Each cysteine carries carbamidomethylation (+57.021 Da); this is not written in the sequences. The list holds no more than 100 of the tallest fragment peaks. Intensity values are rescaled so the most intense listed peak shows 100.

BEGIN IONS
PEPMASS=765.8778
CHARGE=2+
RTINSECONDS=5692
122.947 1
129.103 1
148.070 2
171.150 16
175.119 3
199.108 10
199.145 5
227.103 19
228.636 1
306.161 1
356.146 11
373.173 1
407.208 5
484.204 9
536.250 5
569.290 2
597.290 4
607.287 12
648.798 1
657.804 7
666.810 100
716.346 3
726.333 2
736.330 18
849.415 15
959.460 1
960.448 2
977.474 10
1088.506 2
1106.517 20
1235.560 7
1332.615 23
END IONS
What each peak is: 175.119 (y1), 306.161 (y2), 407.208 (y3), 536.250 (y4), 607.287 (y5), 736.330 (y6), 849.415 (y7), 977.474 (y8), 1106.517 (y9), 1235.560 (y10), 1332.615 (y11), 666.810 (y11^2+), 716.346 (y12^2+), 199.145 (b2), 959.460 (y8-H2O), 960.448 (y8-NH3), 1088.506 (y9-H2O), 657.804 (y11-H2O^2+), 171.150 (a2), 199.108 (int PE-CO), 227.103 (int PE), 356.146 (int PEE), 484.204 (int PEEQ), 597.290 (int PEEQL), 726.333 (int PEEQLE)
Potential peptides: {"VVPEEQLEAETMR": "very high, 99%"}
PTMs: none | Backbone bonds with an ion: 12 of 12 | Protein match: Enoyl-CoA hydratase domain-containing protein 3, mitochondrial (Echdc3, Q9D7J9) | Residues: 223-235 | Taxon: Mus musculus | Precursor neutral mass: 1529.741 Da

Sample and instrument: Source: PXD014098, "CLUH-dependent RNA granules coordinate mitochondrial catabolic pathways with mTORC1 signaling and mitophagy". Origin (species): Mus musculus. Recorded for this sample: material: primary hepatocytes; genotype: liver-specific Cluh knockout. Proteolytic enzyme: trypsin. Recorded with HCD fragmentation (instrument: Q Exactive).